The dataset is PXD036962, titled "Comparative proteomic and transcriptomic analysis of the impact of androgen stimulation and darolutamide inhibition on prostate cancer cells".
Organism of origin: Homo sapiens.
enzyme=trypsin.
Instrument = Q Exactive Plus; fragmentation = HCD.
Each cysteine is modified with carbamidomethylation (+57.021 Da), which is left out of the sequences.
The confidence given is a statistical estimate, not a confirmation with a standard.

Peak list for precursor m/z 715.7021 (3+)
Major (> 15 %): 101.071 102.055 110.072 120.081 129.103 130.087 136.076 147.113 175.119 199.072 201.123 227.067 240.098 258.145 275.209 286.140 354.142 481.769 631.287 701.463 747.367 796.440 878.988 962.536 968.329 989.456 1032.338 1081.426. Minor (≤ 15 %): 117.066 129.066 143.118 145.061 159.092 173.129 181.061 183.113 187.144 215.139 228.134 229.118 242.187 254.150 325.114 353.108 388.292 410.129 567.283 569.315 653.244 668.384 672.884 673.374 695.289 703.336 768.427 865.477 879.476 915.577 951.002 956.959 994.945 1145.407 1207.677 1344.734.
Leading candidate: EDGSGQQVHYETLALELKK
Chance of being right: 99%
Calculated monoisotopic mass: 2144.0750 Da; Mass error: +4.4 ppm; Matched intensity: 36%; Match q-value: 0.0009; Protein: Nesprin-2 (SYNE2, Q8WXH0); Position in protein: 4559-4577; Neutral mass: 2144.084 Da
Peaks accounted for: 101.071 -> imm Q | 102.055 -> a(1) | 110.072 -> imm H | 129.103 -> y(1)-H2O | 130.087 -> y(1)-NH3 | 136.076 -> imm Y | 147.113 -> y(1) | 227.067 -> b(2)-H2O | 275.209 -> y(2) | 388.292 -> y(3) | 672.884 -> y(11)²⁺ | 701.463 -> y(6) | 878.988 -> y(15)²⁺ | 915.577 -> y(8) | 951.002 -> y(17)²⁺ | 1207.677 -> y(10) | 1344.734 -> y(11)